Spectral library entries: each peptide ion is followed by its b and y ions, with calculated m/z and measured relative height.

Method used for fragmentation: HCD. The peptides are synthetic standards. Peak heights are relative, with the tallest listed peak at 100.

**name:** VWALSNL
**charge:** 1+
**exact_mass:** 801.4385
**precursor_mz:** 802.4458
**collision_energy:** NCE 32
"Ion m/z","Height","label"
"246.1448","15.0","y2"
"286.1550","74.0","b2"
"333.1768","9.0","y3"
"357.1921","100.0","b3"
"446.2609","4.0","y4"
"470.2762","8.0","b4"
"517.2980","2.0","y5"
"557.3082","3.0","b5"
"671.3511","2.0","b6"

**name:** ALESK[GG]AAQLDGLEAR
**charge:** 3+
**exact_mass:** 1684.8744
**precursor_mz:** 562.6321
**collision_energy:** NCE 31
"Ion m/z","Height","label"
"175.1190","7.0","y1"
"185.1284","46.0","b2"
"246.1561","20.0","y2"
"273.1557","2.0","y5++"
"314.1711","9.0","b3"
"375.1987","20.0","y3"
"387.2112","2.0","y7++"
"393.2112","1.0","b7++"
"457.2405","3.0","b8++"
"488.2827","8.0","y4"
"545.3042","75.0","y5"
"643.3409","16.0","b5"
"660.3311","100.0","y6"
"686.8626","14.0","y12++"
"714.3781","10.0","b6"
"751.3839","13.0","y13++"
"773.4152","70.0","y7"
"785.4152","10.0","b7"
"901.4738","26.0","y8"
"913.4738","13.0","b8"
"972.5109","32.0","y9"
"1043.5480","29.0","y10"

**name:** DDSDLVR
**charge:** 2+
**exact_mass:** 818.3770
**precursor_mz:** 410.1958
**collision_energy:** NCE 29
"Ion m/z","Height","label"
"175.1190","29.0","y1"
"231.0612","38.0","b2"
"274.1874","21.0","y2"
"318.0932","3.0","b3"
"387.2714","56.0","y3"
"433.1201","3.0","b4"
"502.2984","39.0","y4"
"589.3304","100.0","y5"
"704.3574","10.0","y6"

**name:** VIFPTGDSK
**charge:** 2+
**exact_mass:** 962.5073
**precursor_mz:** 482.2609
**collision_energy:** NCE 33
"Ion m/z","Height","label"
"147.1128","2.0","y1"
"213.1598","46.0","b2"
"234.1448","21.0","y2"
"302.6505","25.0","y6++"
"349.1718","4.0","y3"
"376.1847","6.0","y7++"
"406.1932","15.0","y4"
"507.2409","22.0","y5"
"604.2937","100.0","y6"
"751.3621","81.0","y7"
"864.4462","5.0","y8"

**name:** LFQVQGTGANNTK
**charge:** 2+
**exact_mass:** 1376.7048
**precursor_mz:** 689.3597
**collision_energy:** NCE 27
"Ion m/z","Height","label"
"147.1128","3.0","y1"
"248.1605","5.0","y2"
"261.1598","29.0","b2"
"362.2034","6.0","y3"
"389.2183","90.0","b3"
"445.7200","3.0","y9++"
"476.2463","9.0","y4"
"488.2867","23.0","b4"
"495.2542","2.0","y10++"
"547.2834","6.0","y5"
"559.2834","18.0","y11++"
"604.3049","30.0","y6"
"616.3453","9.0","b5"
"632.8177","8.0","y12++"
"673.3668","2.0","b6"
"705.3526","16.0","y7"
"762.3741","100.0","y8"
"774.4145","2.0","b7"
"890.4326","70.0","y9"
"902.4730","1.0","b9"
"989.5010","73.0","y10"
"1117.5596","24.0","y11"
"1264.6281","1.0","y12"

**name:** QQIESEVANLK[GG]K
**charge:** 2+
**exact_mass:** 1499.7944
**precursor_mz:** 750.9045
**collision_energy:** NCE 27
"Ion m/z","Height","label"
"147.1128","4.0","y1"
"257.1244","50.0","b2"
"370.2085","21.0","b3"
"389.2507","54.0","y2"
"499.2511","9.0","b4"
"502.3347","25.0","y3"
"566.3038","6.0","y9++"
"616.3777","42.0","y4"
"622.8459","9.0","y10++"
"686.8752","5.0","y11++"
"687.4148","95.0","y5"
"715.3257","5.0","b6"
"786.4832","59.0","y6"
"814.3941","5.0","b7"
"915.5258","36.0","y7"
"999.4742","3.0","b9"
"1002.5579","100.0","y8"
"1112.5582","4.0","b10"
"1131.6005","87.0","y9"
"1244.6844","72.0","y10"

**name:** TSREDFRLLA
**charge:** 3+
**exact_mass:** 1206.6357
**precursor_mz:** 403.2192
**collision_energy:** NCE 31
"Ion m/z","Height","label"
"189.0870","1.0","b2"
"203.1390","5.0","y2"
"345.1881","2.0","b3"
"446.7172","100.0","b7++"
"472.3242","4.0","y4"
"503.2592","32.0","b8++"
"510.2853","12.0","y8++"
"553.8013","83.0","y9++"
"559.8013","14.0","b9++"
"589.2576","19.0","b5"
"619.3926","12.0","y5"
"734.4196","3.0","y6"
"863.4622","2.0","y7"

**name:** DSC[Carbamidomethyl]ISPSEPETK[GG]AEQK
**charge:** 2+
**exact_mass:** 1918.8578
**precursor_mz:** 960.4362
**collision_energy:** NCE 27
"Ion m/z","Height","label"
"275.1714","5.0","y2"
"363.0969","33.0","b3"
"404.2140","2.0","y3"
"475.2511","6.0","y4"
"476.1810","15.0","b4"
"563.2130","23.0","b5"
"679.3333","28.0","y11++"
"717.3890","4.0","y5"
"722.8494","22.0","y12++"
"779.3914","3.0","y13++"
"818.4366","7.0","y6"
"859.4067","6.0","y14++"
"876.3404","6.0","b8"
"1044.5320","63.0","y8"
"1173.5746","7.0","y9"
"1260.6067","9.0","y10"
"1357.6594","100.0","y11"
"1444.6914","55.0","y12"
"1557.7755","5.0","y13"

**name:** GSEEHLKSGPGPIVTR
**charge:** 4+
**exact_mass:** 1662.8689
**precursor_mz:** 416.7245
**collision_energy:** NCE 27
"Ion m/z","Height","label"
"145.0608","6.0","b2"
"175.1190","19.0","y1"
"188.1212","2.0","y3++"
"276.1666","26.0","y2"
"293.1896","18.0","y5++"
"375.2350","100.0","y3"
"392.8596","2.0","b12+++"
"403.1460","1.0","b4"
"421.2507","5.0","y12+++"
"442.2534","2.0","y9++"
"463.2223","2.0","b9++"
"464.2649","3.0","y13+++"
"488.3191","39.0","y4"
"507.2791","10.0","y14+++"
"511.7487","9.0","b10++"
"536.2898","7.0","y15+++"
"540.2049","4.0","b5"
"540.2595","86.0","b11++"
"562.8430","3.0","y11++"
"585.3719","5.0","y5"
"588.7858","8.0","b12++"
"631.3724","3.0","y12++"
"642.3933","5.0","y6"
"645.3279","9.0","b13++"
"653.2889","8.0","b6"
"781.3839","2.0","b7"
"925.4374","2.0","b9"
"1022.4902","1.0","b10"

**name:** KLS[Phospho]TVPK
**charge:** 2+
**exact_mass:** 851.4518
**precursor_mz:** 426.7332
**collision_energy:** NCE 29
"Ion m/z","Height","label"
"147.1128","16.0","y1"
"242.1863","12.0","b2"
"244.1656","100.0","y2"
"343.2340","2.0","y3"
"444.2816","3.0","y4"
"510.2323","1.0","b4"
"609.3008","11.0","b5"
"611.2800","4.0","y5"
"724.3641","3.0","y6"

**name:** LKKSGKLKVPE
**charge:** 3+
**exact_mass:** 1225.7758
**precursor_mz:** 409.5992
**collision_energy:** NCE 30
"Ion m/z","Height","label"
"148.0604","7.0","y1"
"242.1863","11.0","b2"
"245.1132","100.0","y2"
"321.7185","6.0","b6++"
"344.1816","7.0","y3"
"370.2813","1.0","b3"
"378.2605","1.0","b7++"
"429.2582","3.0","y8++"
"442.3080","6.0","b8++"
"457.3133","2.0","b4"
"472.2766","3.0","y4"
"491.8422","19.0","b9++"
"493.3057","25.0","y9++"
"514.3348","4.0","b5"
"540.3686","2.0","b10++"
"557.3531","31.0","y10++"
"585.3607","4.0","y5"
"642.4297","6.0","b6"
"857.5091","4.0","y8"